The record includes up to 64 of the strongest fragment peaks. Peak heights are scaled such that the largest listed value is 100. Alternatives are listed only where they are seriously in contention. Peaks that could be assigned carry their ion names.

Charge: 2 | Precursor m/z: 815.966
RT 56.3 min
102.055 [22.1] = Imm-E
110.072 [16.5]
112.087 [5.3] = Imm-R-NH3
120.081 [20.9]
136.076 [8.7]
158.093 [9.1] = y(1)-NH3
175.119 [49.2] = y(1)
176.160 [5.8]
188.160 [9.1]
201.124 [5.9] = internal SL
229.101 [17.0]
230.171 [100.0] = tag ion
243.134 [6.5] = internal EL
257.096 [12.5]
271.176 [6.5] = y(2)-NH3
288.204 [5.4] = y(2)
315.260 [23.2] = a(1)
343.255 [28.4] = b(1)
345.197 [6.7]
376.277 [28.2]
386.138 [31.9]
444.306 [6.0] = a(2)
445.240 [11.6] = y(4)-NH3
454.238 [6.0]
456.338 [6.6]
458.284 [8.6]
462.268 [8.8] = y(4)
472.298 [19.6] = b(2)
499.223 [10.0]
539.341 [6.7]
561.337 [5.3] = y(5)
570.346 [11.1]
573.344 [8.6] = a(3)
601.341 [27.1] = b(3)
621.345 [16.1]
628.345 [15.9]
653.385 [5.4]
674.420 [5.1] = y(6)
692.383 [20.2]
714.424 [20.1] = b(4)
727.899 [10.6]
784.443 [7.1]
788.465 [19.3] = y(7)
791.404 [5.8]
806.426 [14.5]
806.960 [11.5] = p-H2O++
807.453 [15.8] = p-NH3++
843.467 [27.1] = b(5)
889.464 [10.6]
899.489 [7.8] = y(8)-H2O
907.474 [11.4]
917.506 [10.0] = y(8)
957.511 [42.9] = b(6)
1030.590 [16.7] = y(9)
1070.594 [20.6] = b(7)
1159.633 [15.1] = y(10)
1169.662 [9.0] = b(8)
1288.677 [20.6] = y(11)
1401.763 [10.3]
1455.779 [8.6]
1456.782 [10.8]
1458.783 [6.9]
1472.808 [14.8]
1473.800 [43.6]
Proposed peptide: [TMT6plex]-LEELENLVSSLR, 0.99
Formula: C68[13C]4H124N17[15N]O24 | Monoisotopic mass: 1629.9140 Da | Share of listed intensity explained: 58% | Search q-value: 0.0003 | Source protein: Tenascin (TNC, P24821) | Protein positions: 126-137 | Species: Homo sapiens | Residues whose order the peaks leave open: none
Probable second peptide in the scan: [TMT6plex]-DLYANTVLSGGTTMYPGIADR, charge 3, m/z 815.42; its peaks: 458.284: b(2); 621.345: b(3); 628.345: y(6); 692.383: b(4); 791.404: y(7); 806.426: b(5); 907.474: b(6)

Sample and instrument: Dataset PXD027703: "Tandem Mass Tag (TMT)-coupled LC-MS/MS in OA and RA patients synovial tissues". The material is from Homo sapiens. Digestion enzyme: trypsin. The mass spectrometer used was Q Exactive, with HCD as the fragmentation method.